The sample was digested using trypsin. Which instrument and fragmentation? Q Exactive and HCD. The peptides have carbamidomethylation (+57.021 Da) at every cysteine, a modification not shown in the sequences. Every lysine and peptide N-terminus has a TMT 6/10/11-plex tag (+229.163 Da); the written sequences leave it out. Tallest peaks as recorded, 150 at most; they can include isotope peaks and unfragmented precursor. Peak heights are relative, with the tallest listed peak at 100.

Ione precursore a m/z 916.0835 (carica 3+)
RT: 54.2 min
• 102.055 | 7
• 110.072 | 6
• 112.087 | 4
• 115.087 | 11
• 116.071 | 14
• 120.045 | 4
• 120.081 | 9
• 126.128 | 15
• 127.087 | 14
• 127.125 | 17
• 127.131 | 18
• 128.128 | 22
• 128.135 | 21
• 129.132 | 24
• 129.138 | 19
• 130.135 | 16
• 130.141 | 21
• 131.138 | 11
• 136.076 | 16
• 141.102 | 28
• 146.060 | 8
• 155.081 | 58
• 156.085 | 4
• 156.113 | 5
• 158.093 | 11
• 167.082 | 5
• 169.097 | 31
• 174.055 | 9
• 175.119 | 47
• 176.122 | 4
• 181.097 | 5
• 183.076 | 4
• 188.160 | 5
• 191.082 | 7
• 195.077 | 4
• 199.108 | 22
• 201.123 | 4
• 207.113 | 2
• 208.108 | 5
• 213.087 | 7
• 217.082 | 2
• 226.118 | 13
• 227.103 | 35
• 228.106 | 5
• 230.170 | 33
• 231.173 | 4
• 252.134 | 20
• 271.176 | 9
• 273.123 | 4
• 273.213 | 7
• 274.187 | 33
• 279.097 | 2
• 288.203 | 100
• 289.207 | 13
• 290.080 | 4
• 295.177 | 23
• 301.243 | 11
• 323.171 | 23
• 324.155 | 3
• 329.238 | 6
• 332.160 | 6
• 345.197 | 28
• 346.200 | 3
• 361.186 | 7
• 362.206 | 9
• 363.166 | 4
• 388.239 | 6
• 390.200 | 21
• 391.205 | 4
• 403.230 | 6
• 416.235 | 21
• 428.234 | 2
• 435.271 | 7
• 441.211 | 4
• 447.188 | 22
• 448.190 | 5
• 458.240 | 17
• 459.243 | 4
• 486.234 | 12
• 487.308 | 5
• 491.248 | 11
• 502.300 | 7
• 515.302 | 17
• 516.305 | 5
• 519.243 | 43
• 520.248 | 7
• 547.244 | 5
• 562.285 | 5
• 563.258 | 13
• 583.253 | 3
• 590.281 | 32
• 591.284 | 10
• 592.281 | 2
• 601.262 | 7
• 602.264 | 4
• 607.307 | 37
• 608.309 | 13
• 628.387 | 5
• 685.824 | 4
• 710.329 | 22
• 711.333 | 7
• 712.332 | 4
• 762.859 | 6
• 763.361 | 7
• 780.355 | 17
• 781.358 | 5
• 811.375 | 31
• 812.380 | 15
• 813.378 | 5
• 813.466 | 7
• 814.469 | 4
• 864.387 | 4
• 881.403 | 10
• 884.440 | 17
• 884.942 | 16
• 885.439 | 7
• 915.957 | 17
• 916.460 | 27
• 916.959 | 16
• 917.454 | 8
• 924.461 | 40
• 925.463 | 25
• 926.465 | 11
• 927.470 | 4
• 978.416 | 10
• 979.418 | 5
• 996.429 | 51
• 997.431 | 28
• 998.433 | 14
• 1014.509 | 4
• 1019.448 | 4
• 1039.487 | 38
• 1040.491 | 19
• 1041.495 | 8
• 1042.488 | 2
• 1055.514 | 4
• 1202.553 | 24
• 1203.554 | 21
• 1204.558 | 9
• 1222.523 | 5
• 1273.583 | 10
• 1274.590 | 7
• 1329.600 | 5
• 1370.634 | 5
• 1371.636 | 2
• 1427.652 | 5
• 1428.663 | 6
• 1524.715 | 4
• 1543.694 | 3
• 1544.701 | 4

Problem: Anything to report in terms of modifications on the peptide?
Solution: Yes. Present: oxidation to kynurenine on W4.

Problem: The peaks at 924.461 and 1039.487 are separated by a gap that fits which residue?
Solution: Measured gap 115.026 versus residue mass 115.027: a match to aspartate (D).

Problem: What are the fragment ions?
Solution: y1 at 175.119, y2 at 274.187, y3 at 403.230, y4 at 563.258, y5 at 710.329, y6 at 811.375, y7 at 924.461, y8 at 1039.487, y9 at 1202.553, y10 at 1273.583, y11 at 1370.634, y11^2+ at 685.824, y12 at 1427.652, y13 at 1524.715, y13^2+ at 762.859, b1 at 390.200, b2 at 519.243, b3 at 590.281, b4 at 780.355, b5 at 881.403, b6 at 996.429, b8 at 1222.523, b12 at 1544.701, y1-17 at 158.093, b6-18 at 978.416, a1 at 362.206, a2 at 491.248, a3 at 562.285, internal GPA at 226.118, internal PGP at 252.134, internal PGPA at 323.171, internal PEP at 324.155, internal PAY at 332.160, internal AW[Trp->Kynurenin]T at 363.166, internal PAYD at 447.188, internal PGPAY at 486.234, internal PGPAYD at 601.262, Imm-E at 102.055, Imm-R-17 at 112.087, Imm-F at 120.081, Imm-Y at 136.076, whole tag at 230.170, reporter ion at 126.128, reporter ion at 127.125, reporter ion at 127.131, reporter ion at 128.128, reporter ion at 128.135, reporter ion at 129.132, reporter ion at 129.138, reporter ion at 130.135, reporter ion at 130.141, reporter ion at 131.138, y1 13C at 176.122, whole tag 13C at 231.173, b1 13C at 391.205, internal PAYD 13C at 448.190, b2 13C at 520.248, b3 13C at 591.284, internal PGPAYD 13C at 602.264, y5 13C at 711.333, y5 13C2 at 712.332, y13^2+ 13C at 763.361, b4 13C at 781.358, y6 13C at 812.380, y6 13C2 at 813.378, y7 13C at 925.463, y7 13C2 at 926.465, y7 13C3 at 927.470, b6-18 13C at 979.418, b6 13C at 997.431, b6 13C2 at 998.433, y8 13C at 1040.491, y8 13C2 at 1041.495, y9 13C at 1203.554, y9 13C2 at 1204.558, y10 13C at 1274.590, y11 13C at 1371.636, y12 13C at 1428.663

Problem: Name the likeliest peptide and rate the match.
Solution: CEAW[Trp->Kynurenin]TDPEPGPAYDLTFCEVR (confidence 0.90)

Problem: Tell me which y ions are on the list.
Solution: y1, y2, y3, y4, y5, y6, y7, y8, y9, y10, y11, y12 and y13.

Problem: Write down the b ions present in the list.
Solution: b1, b2, b3, b4, b5, b6, b8 and b12.

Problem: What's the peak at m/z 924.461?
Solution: The peak at m/z 924.461 is the ion y7, which here means the last 7 residues (LTFCEVR), charge 1+.